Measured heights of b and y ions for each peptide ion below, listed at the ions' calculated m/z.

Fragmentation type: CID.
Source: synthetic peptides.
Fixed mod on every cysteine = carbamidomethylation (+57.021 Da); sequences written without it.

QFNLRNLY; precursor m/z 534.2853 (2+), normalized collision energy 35
182.08	39	y(1)
276.13	4	b(2)
283.16	2	y(4) 2+
295.17	6	y(2)
330.18	3	b(5) 2+
339.70	1	y(5) 2+
387.21	10	b(6) 2+
390.18	4	b(3)
396.72	7	y(6) 2+
409.21	10	y(3)
443.75	100	b(7) 2+
470.26	8	y(7) 2+
503.26	22	b(4)
565.31	20	y(4)
659.36	5	b(5)
678.39	7	y(5)
773.41	15	b(6)
792.44	19	y(6)
886.49	35	b(7)
939.50	3	y(7)

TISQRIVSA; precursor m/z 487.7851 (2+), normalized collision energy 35
177.09	31	y(2)
215.14	27	b(2)
276.16	6	y(3)
302.17	2	b(3)
350.21	3	b(6) 2+
380.72	11	y(7) 2+
389.24	2	y(4)
399.75	16	b(7) 2+
430.23	1	b(4)
437.26	1	y(8) 2+
443.26	29	b(8) 2+
545.34	4	y(5)
586.33	3	b(5)
673.40	4	y(6)
699.41	15	b(6)
760.43	100	y(7)
798.48	76	b(7)
885.52	1	b(8)

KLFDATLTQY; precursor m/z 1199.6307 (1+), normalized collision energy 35
389.25	2	b(3)
411.19	1	y(3)
504.28	16	b(4)
575.32	9	b(5)
625.32	1	y(5)
676.37	15	b(6)
696.36	3	y(6)
789.45	64	b(7)
811.38	2	y(7)
890.50	59	b(8)
958.45	3	y(8)
1018.56	100	b(9)
1071.54	2	y(9)

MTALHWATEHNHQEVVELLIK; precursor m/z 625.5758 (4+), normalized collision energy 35
233.10	2	b(2)
486.36	3	y(4)
519.91	4	b(13) 3+
535.83	3	y(9) 2+
554.28	2	b(5)
562.92	16	b(14) 3+
589.77	4	b(10) 2+
595.94	12	b(15) 3+
615.41	4	y(5)
649.34	5	y(16) 3+
661.38	2	y(11) 2+
671.98	4	b(17) 3+
695.03	13	y(17) 3+
709.67	3	b(18) 3+
714.48	9	y(6)
715.33	11	b(12) 2+
729.91	3	y(12) 2+
732.72	11	y(18) 3+
756.40	82	y(19) 3+
779.35	2	b(13) 2+
785.06	17	b(20) 3+
790.09	100	y(20) 3+
794.43	6	y(13) 2+
813.54	5	y(7)
843.88	4	b(14) 2+
844.95	6	y(14) 2+
880.47	4	y(15) 2+
893.41	3	b(15) 2+
942.59	4	y(8)
973.51	5	y(16) 2+
1007.47	2	b(17) 2+
1064.01	2	b(18) 2+
1120.55	2	b(19) 2+

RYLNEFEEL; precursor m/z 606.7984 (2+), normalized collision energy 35
261.14	12	y(2)
320.17	2	b(2)
390.19	9	y(3)
412.21	3	b(6) 2+
433.26	11	b(3)
476.73	20	b(7) 2+
537.26	13	y(4)
541.25	100	b(8) 2+
547.30	7	b(4)
666.30	4	y(5)
676.34	24	b(5)
780.34	6	y(6)
823.41	29	b(6)
952.45	61	b(7)
1081.49	35	b(8)

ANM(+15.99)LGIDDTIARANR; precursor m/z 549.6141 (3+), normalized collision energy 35
186.09	2	b(2)
333.12	8	b(3)
401.24	11	y(7) 2+
446.21	6	b(4)
458.75	6	y(8) 2+
503.23	1	b(5)
516.30	12	y(4)
572.81	8	y(10) 2+
601.32	100	y(11) 2+
657.86	33	y(12) 2+
731.34	18	b(7)

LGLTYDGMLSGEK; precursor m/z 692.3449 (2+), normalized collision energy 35
284.20	7	b(3)
333.18	8	y(3)
385.24	14	b(4)
418.69	1	y(8) 2+
420.21	24	y(4)
500.23	2	y(9) 2+
533.29	15	y(5)
548.31	10	b(5)
550.75	7	y(10) 2+
607.29	35	y(11) 2+
635.80	6	y(12) 2+
663.33	24	b(6)
664.33	13	y(6)
720.36	3	b(7)
721.35	48	y(7)
836.38	75	y(8)
851.40	5	b(8)
964.48	7	b(9)
999.45	100	y(9)
1051.51	7	b(10)
1100.49	74	y(10)
1108.53	2	b(11)
1213.58	5	y(11)
1237.58	6	b(12)
1270.60	8	y(12)

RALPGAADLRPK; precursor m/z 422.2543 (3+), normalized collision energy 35
147.11	2	y(1)
219.64	2	b(4) 2+
228.15	2	b(2)
244.17	13	y(2)
248.16	4	b(5) 2+
257.18	78	y(4) 2+
283.67	17	b(6) 2+
314.69	22	y(5) 2+
319.19	7	b(7) 2+
341.23	30	b(3)
350.21	48	y(6) 2+
376.71	3	b(8) 2+
385.73	21	y(7) 2+
400.27	30	y(3)
414.24	4	y(8) 2+
433.25	3	b(9) 2+
438.28	1	b(4)
462.77	10	y(9) 2+
495.30	69	b(5)
511.30	28	b(10) 2+
513.35	46	y(4)
519.31	2	y(10) 2+
554.83	4	y(11) 2+
559.83	3	b(11) 2+
566.34	100	b(6)
628.38	73	y(5)
637.38	11	b(7)
699.41	25	y(6)
752.40	34	b(8)
770.45	2	y(7)
827.47	4	y(8)
924.53	1	y(9)

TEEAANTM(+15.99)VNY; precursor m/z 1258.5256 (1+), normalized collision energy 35
395.19	4	y(3)
431.18	4	b(4)
502.21	4	b(5)
542.23	17	y(4)
616.26	21	b(6)
643.28	29	y(5)
717.30	31	b(7)
757.32	38	y(6)
828.36	54	y(7)
864.34	46	b(8)
899.39	54	y(8)
963.41	100	b(9)
1028.44	33	y(9)
1077.45	90	b(10)

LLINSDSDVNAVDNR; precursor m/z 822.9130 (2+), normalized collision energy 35
289.16	30	y(2)
340.26	7	b(3)
404.19	45	y(3)
451.72	1	y(8) 2+
454.30	9	b(4)
495.24	2	y(9) 2+
503.26	36	y(4)
541.33	7	b(5)
552.75	2	y(10) 2+
574.29	30	y(5)
596.27	5	y(11) 2+
653.29	20	y(12) 2+
656.36	17	b(6)
688.34	84	y(6)
709.83	100	y(13) 2+
743.39	8	b(7)
766.37	10	y(14) 2+
787.41	52	y(7)
858.42	18	b(8)
902.43	27	y(8)
957.49	20	b(9)
989.46	45	y(9)
1071.53	10	b(10)
1104.49	34	y(10)
1142.57	20	b(11)
1191.52	41	y(11)
1241.64	25	b(12)
1305.57	46	y(12)
1356.66	13	b(13)
1418.65	10	y(13)
1470.71	3	b(14)

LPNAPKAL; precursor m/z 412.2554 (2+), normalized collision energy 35
132.10	2	y(1)
203.14	4	y(2)
211.14	6	b(2)
307.19	2	y(6) 2+
325.19	2	b(3)
346.71	7	b(7) 2+
355.71	100	y(7) 2+
396.22	6	b(4)
428.29	13	y(4)
499.32	5	y(5)
613.37	23	y(6)
621.37	7	b(6)
692.41	3	b(7)
710.42	8	y(7)

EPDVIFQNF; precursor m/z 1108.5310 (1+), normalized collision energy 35
408.19	14	y(3)
441.20	8	b(4)
554.28	44	b(5)
555.26	100	y(4)
668.34	36	y(5)
701.35	53	b(6)
767.41	11	y(6)
829.41	97	b(7)
882.44	6	y(7)
943.45	92	b(8)
979.49	6	y(8)

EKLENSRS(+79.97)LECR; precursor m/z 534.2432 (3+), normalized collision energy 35
175.12	4	y(1)
186.12	1	b(3) 2+
258.14	4	b(2)
335.15	50	y(2)
351.18	6	b(6) 2+
371.23	6	b(3)
372.64	3	y(5) 2+
429.23	11	b(7) 2+
450.69	7	y(6) 2+
464.19	28	y(3)
494.21	37	y(7) 2+
500.27	7	b(4)
512.73	12	b(8) 2+
551.23	35	y(8) 2+
569.27	4	b(9) 2+
577.28	17	y(4)
614.31	7	b(5)
615.75	35	y(9) 2+
633.79	8	b(10) 2+
672.29	100	y(10) 2+
701.35	2	b(6)
713.81	2	b(11) 2+
736.34	2	y(11) 2+
744.27	6	y(5)
857.45	8	b(7)